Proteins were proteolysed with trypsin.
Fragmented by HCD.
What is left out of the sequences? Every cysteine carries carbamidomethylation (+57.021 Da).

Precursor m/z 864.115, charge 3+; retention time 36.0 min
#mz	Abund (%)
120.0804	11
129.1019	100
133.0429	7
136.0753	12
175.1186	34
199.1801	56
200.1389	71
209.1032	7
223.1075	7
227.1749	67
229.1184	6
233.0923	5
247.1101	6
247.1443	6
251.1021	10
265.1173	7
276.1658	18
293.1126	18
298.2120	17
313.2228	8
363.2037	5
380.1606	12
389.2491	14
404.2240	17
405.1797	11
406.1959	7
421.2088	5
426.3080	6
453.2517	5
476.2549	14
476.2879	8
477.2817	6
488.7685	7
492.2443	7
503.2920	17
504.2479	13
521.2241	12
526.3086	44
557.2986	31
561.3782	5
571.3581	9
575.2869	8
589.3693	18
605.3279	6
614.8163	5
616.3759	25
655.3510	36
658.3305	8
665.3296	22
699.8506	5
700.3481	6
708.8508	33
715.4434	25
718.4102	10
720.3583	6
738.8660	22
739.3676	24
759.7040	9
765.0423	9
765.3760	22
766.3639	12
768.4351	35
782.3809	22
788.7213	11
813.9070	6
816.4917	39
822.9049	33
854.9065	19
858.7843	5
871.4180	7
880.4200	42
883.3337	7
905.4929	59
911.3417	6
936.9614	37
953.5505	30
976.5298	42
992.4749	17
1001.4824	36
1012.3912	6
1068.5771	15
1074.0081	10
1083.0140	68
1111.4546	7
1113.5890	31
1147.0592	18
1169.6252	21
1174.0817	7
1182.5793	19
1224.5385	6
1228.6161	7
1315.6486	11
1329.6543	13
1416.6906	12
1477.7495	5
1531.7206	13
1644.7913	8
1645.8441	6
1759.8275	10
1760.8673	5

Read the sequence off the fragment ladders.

Precursor at m/z 864.115 and 3+, hence neutral mass 2589.323 Da.

y series | from C-terminus | start H2O + H+ (19.018):
y1 175.1186: +156.1008 = R
y2 276.1658: +101.0472 = T
y3 389.2491: +113.0833 = L/I
y4 526.3086: +137.0595 = H
y5 655.3510: +129.0424 = E
y6 768.4351: +113.0841 = L/I
y7 905.4929: +137.0578 = H
y8 976.5298: +71.0369 = A
y9 1113.5890: +137.0592 = H
y10 1228.6161: +115.0271 = D
y11 1315.6486: +87.0325 = S
y12 1416.6906: +101.0420 = T
y13 1531.7206: +115.0300 = D
y14 1644.7913: +113.0707 = L/I
y15 1759.8275: +115.0362 = D
Whole peptide (MH+) minus the last y ion: 830.50 = an open gap

In the b series, reading runs from the N-terminus and begins at a proton (1.007):
b2 227.1749: +226.1676 = possibly L/I + L/I
b3 298.2120: +71.0371 = A
b4 426.3080: +128.0960 = K
b5 589.3693: +163.0613 = Y
b6 718.4102: +129.0409 = E
b ion 1477.7495: +759.3393 = an open gap

Given the precursor mass, the b ion at 718.4102 and the y ion at 1759.8275 break bonds that are 113.10 apart: L/I

That gives <226.1676>AKYELDLDTSDHAHLEHLTR; these steps do not settle the rest. I and L are not distinguished.

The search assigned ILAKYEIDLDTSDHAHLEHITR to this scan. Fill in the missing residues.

226.1676: IL, 226.168 by calculation
Whole peptide: calculated 2589.319 Da, measured 2589.323.

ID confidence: 99%
Explained peaks:
imm. Y	136.0753
y1	175.1186
a2	199.1801
int AK	200.1389
int HA	209.1032
b2	227.1749
int ID	229.1184
int YE-CO	265.1173
y2	276.1658
int YE	293.1126
b3	298.2120
int LAK	313.2228
int AKY	363.2037
y3	389.2491
int YEI	406.1959
int KYE	421.2088
b4	426.3080
y7 2+	453.2517
int LAKY	476.2879
y8 2+	488.7685
int AKYE	492.2443
int YEID	521.2241
y4	526.3086
y9 2+	557.2986
a5	561.3782
b5-H2O	571.3581
b5	589.3693
y10 2+	614.8163
y5	655.3510
y11 2+	658.3305
y12-H2O 2+	699.8506
y12-H2O 2+ isotope	700.3481
y12 2+	708.8508
b6	718.4102
b13 2+	739.3676
y19 3+	765.0423
y19 3+ isotope	765.3760
y13 2+	766.3639
y6	768.4351
y20 3+	788.7213
y14-H2O 2+	813.9070
y14 2+	822.9049
y15-H2O 2+	871.4180
y15 2+	880.4200
y7	905.4929
y16 2+	936.9614
y8	976.5298
y17-H2O 2+	992.4749
y17 2+	1001.4824
y18-H2O 2+	1074.0081
y18 2+	1083.0140
y9	1113.5890
y19 2+	1147.0592
y20 2+	1182.5793
y10	1228.6161
y11	1315.6486
y12	1416.6906
b13	1477.7495
y13	1531.7206
y14	1644.7913
y15	1759.8275